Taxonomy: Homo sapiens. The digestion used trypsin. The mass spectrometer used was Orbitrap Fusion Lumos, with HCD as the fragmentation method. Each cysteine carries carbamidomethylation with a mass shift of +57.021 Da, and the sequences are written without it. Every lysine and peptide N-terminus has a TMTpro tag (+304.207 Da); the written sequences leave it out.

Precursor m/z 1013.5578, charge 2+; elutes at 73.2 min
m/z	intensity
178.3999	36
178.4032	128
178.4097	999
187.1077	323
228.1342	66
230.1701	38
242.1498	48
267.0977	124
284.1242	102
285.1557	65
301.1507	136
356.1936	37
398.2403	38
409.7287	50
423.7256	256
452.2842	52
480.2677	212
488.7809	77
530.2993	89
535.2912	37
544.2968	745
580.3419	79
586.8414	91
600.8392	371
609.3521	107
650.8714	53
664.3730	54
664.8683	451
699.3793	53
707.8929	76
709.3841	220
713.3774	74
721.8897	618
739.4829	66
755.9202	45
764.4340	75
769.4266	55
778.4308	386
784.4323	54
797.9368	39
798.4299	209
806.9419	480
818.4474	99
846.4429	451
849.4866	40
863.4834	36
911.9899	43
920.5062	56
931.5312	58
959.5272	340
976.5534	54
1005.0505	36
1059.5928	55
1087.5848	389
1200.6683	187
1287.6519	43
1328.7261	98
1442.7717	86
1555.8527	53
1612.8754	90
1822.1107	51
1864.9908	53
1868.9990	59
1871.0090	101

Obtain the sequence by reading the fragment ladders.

In neutral form, the 2+ precursor at m/z 1013.5578 has a mass of 2025.101 Da.

With a proton (1.007) as the starting point, the b ladder from the N-terminus reads:
b1 452.2842: +451.2769 = F with the terminal +304.21
b2 580.3419: +128.0577 = Q
b3 709.3841: +129.0422 = E
b4 846.4429: +137.0588 = H
b5 959.5272: +113.0843 = L/I
b6 1087.5848: +128.0576 = Q
b7 1200.6683: +113.0835 = L/I
b8 1328.7261: +128.0578 = Q
b9 1442.7717: +114.0456 = N
b10 1555.8527: +113.0810 = L/I
b11 1612.8754: +57.0227 = G
What remains between the final b ion and the whole peptide (MH+, less water)? 395.22 = residues not identified by this step

These singly charged ions give only part of the sequence: FQEHLQLQNLG[395.22]. L is written for L/I.

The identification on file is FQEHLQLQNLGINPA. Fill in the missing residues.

INPA weighs 395.217, for the gap of 395.22.
Calculated mass 2025.097 Da; observed 2025.101 Da.

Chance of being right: 0.99
Assigned peaks:
y(2) 187.1077
int(NL) 228.1342
int(LQ) 242.1498
y(3)-NH3 284.1242
int(NLG) 285.1557
y(3) 301.1507
int(LQN) 356.1936
int(NLGI) 398.2403
b(1) 452.2842
b(2) 580.3419
b(7)^2+ 600.8392
b(8)^2+ 664.8683
b(3) 709.3841
b(9)-NH3^2+ 713.3774
b(9)^2+ 721.8897
b(10)-H2O^2+ 769.4266
b(10)^2+ 778.4308
b(11)-H2O^2+ 797.9368
b(11)-NH3^2+ 798.4299
b(11)^2+ 806.9419
a(4) 818.4474
b(4) 846.4429
b(12)^2+ 863.4834
b(13)-NH3^2+ 911.9899
b(13)^2+ 920.5062
a(5) 931.5312
b(5) 959.5272
prec-NH3^2+ 1005.0505
a(6) 1059.5928
b(6) 1087.5848
b(7) 1200.6683
b(8) 1328.7261
b(9) 1442.7717
b(10) 1555.8527
b(11) 1612.8754